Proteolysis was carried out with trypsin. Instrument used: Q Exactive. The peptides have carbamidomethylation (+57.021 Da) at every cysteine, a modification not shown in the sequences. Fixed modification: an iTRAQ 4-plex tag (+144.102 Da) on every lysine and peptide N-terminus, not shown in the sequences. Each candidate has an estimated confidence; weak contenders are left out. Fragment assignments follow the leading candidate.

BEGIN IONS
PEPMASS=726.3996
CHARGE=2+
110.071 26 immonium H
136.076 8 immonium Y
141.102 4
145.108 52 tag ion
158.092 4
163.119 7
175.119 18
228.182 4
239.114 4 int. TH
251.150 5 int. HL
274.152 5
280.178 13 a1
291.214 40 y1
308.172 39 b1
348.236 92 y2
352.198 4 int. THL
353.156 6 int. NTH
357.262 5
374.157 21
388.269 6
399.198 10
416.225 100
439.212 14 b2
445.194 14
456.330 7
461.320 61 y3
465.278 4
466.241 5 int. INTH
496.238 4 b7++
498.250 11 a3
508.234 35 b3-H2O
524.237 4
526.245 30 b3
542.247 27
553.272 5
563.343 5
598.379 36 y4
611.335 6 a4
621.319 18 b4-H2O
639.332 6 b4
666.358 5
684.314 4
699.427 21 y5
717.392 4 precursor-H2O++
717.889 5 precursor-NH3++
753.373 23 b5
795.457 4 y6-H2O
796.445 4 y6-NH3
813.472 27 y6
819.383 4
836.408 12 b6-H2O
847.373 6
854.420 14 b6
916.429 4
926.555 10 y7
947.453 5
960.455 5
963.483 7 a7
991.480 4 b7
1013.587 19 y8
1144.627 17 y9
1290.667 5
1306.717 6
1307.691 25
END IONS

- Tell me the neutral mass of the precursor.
  1450.785 Da, the result of (m/z minus 1.00728) times 2.

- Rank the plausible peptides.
  YMSINTHLGK
Confidence in the match: high, 99%

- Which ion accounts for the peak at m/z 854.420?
  Identity of m/z 854.420: b6 - the first 6 residues (YMSINT), charge 1+.

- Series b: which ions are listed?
  b1, b2, b3, b4, b5, b6 and b7.

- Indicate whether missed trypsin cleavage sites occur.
  No site was missed.

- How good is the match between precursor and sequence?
  The computed m/z is 726.3996; the error is therefore 0.0 ppm.